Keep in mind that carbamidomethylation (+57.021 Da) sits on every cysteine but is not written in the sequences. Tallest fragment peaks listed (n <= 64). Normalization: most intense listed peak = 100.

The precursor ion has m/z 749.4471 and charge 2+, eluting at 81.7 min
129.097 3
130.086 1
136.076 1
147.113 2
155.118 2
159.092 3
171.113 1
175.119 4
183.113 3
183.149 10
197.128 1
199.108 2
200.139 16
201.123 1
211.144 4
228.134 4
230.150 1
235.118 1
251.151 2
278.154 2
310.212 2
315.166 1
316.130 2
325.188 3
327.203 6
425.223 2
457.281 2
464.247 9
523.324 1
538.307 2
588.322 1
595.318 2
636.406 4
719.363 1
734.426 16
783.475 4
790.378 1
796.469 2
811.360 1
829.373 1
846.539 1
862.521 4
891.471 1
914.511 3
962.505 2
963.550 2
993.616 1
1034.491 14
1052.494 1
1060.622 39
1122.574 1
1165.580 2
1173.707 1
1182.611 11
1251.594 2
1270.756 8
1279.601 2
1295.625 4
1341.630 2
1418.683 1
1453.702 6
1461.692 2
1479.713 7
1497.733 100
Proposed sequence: NIPIPTKPVIFMK
Confidence: 99%
Alternative assignments: none
Mods: none; Intensity explained: 34%; Backbone bonds with an ion: 9 of 12; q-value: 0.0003
Ion assignments: 130.086 y1-NH3, 147.113 y1, 200.139 a2, 228.134 b2, 278.154 y2, 310.212 int(PVI), 325.188 b3, 327.203 int(PTK), 425.223 y3, 457.281 int(PVIF), 523.324 int(PTKPV), 538.307 y4, 588.322 int(PVIFM), 636.406 int(PTKPVI), 734.426 y6, 862.521 y7, 1060.622 y9, 1173.707 y10, 1270.756 y11

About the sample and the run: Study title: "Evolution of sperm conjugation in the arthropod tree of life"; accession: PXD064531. Sample conditions: organism: Cuerna striata; material: spermatostyles (pooled from several males); extract: SDS-PAGE gel slice, in-gel tryptic digest; fraction: gel slice 4. The proteins had been digested by trypsin. Instrument of acquisition: Orbitrap Fusion Lumos.